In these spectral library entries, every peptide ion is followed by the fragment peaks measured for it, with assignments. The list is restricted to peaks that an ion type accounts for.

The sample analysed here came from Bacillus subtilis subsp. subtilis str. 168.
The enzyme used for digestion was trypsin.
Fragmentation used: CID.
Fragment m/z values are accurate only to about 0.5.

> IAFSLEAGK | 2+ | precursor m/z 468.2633
157.1 16 [a2]
185.1 19 [b2]
332.3 12 [b3]
401.2 7 [b4-18]
419.3 8 [b4]
517.3 14 [y5]
518.4 4 [y5+i]
532.4 11 [b5]
604.3 13 [y6]
751.5 100 [y7]
752.5 51 [y7+i]
822.6 18 [y8]
Assignment confidence: 99%

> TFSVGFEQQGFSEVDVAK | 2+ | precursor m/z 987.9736
432.3 26 [y4]
531.5 22 [y5]
621.4 18 [b6-18]
660.5 11 [y6]
742.8 22 [y13^2]
747.4 67 [y7]
748.4 10 [y7+i]
750.5 15 [b7-18]
820.8 42 [y15^2]
864.3 76 [y16^2]
896.4 23 [b8]
951.5 100 [y9]
952.3 17 [y9+i]
1079.7 43 [y10]
1080.5 15 [y10+i]
1207.8 35 [y11]
1208.6 32 [y11+i]
1228.7 18 [b11]
1229.7 12 [b11+i]
1336.8 21 [y12]
1426.9 11 [b13-18]
1483.8 10 [y13]
1540.7 50 [y14]
1541.9 52 [y14+i]
1658.8 17 [b15]
1829.0 11 [b17]
Assignment confidence: 99%

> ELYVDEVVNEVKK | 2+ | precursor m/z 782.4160
374.2 4 [y3]
406.2 7 [b3]
487.4 5 [b4-18]
602.3 6 [b5-18]
617.4 8 [y5]
661.6 39 [y11^2]
716.6 11 [y6]
731.4 6 [b6-18]
773.6 100 [precursor-18^2]
815.6 15 [y7]
816.6 5 [y7+i]
830.5 7 [b7-18]
848.5 6 [b7]
944.6 26 [y8]
945.7 7 [y8+i]
1042.7 6 [y9-17]
1059.6 52 [y9]
1060.7 18 [y9+i]
1061.6 5 [b9]
1158.7 16 [y10]
1159.7 10 [y10+i]
1190.6 10 [b10]
1191.7 9 [b10+i]
1321.8 5 [y11]
1322.7 5 [y11+i]
Assignment confidence: 99%